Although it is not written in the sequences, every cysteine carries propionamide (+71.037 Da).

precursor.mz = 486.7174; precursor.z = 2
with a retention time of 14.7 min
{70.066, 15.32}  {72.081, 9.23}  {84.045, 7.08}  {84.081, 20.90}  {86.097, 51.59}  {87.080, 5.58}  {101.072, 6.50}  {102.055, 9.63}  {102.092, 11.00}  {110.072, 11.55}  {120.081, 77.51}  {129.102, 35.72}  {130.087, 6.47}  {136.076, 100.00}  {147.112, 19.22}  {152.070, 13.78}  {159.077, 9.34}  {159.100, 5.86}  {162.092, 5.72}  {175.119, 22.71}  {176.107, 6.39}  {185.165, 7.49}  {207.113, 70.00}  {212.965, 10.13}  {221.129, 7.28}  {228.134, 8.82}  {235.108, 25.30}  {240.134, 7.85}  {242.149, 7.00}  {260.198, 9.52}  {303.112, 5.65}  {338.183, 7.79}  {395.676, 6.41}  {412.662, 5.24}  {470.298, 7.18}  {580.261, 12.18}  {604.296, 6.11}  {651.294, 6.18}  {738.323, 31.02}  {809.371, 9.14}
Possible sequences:
* YASACQMK (confidence 99%)
Modifications: only the fixed ones; Formula: C40H65N11O13S2; Cleavages seen: 5 of 7; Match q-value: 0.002; Residues whose order the peaks leave open: C5-M7
Peak identities: Imm-Y at 136.08; a2 at 207.11; y1-H2O at 129.10; y6 at 738.32; b2 at 235.11; Imm-K-NH3 at 84.08; y1 at 147.11; y4 at 580.26; y7 at 809.37; Imm-Q-NH3 at 84.05; Imm-Q at 101.07; y1-NH3 at 130.09; y5 at 651.29

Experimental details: Sample source (organism): Bos taurus. Sample conditions: strain: German Holstein; material: kidney cortex and medulla; medium: total mixed ration, 15% crude protein. The peptides come from proteins digested with trypsin. Note that the instrument was Q Exactive HF.